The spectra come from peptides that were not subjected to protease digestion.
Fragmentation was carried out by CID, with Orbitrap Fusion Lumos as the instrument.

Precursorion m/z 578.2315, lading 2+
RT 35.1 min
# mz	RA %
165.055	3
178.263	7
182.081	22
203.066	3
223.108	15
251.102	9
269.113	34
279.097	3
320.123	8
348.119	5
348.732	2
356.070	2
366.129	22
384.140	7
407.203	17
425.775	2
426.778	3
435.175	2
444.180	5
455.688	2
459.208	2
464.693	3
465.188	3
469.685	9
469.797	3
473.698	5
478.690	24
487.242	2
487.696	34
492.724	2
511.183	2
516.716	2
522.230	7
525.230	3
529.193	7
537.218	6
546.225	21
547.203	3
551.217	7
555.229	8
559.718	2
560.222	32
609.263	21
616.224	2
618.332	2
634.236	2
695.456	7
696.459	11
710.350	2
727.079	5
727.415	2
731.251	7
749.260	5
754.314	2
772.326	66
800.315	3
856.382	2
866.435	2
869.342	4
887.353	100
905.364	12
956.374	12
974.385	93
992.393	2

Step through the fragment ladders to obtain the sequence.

The precursor has m/z 578.2315 and charge 2+, which gives a neutral mass of 1154.448 Da.

y series read C-terminus first; origin at water plus a proton (19.018):
y1 182.081: +163.063 = Y
y2 269.113: +87.032 = S
y3 384.140: +115.027 = D
y4 547.203: +163.063 = Y
y5 634.236: +87.033 = S
y6 749.260: +115.024 = D
y7 905.364: +156.104 = R
MH+ exceeds the last y ion by 250.09, corresponding to a gap (could be C + F, or S + Y, in either order)

b ions: N-terminus first, starting mass one proton (1.007):
b2 251.102: +250.095 = a gap (could be C + F, or S + Y, in either order)
b3 407.203: +156.101 = R
b4 522.230: +115.027 = D
b5 609.263: +87.033 = S
b6 772.326: +163.063 = Y
b7 887.353: +115.027 = D
b8 974.385: +87.032 = S
From the last b ion up to MH+ less water: 163.06 = Y

Putting the steps together: <gap 250.095>RDSYDSY. This is not a full sequence.

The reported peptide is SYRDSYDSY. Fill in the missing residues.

SY accounts for the 250.095 gap (calc. 250.095).
Whole peptide: calculated 1154.452 Da, measured 1154.448.

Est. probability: 0.99
Identified fragments:
mz,ion
887.353,b7
974.385,b8
772.326,b6
487.696,b8 2+
269.113,y2
478.690,b8-H2O 2+
366.129,y3-H2O
182.081,y1
609.263,b5
407.203,b3
223.108,a2
956.374,b8-H2O
905.364,y7
251.102,b2
522.230,b4
529.193,y4-H2O
731.251,y6-H2O
384.140,y3
444.180,b7 2+
749.260,y6
869.342,b7-H2O
279.097,internal YD
203.066,internal DS
547.203,y4
754.314,b6-H2O
616.224,y5-H2O
634.236,y5
435.175,b7-H2O 2+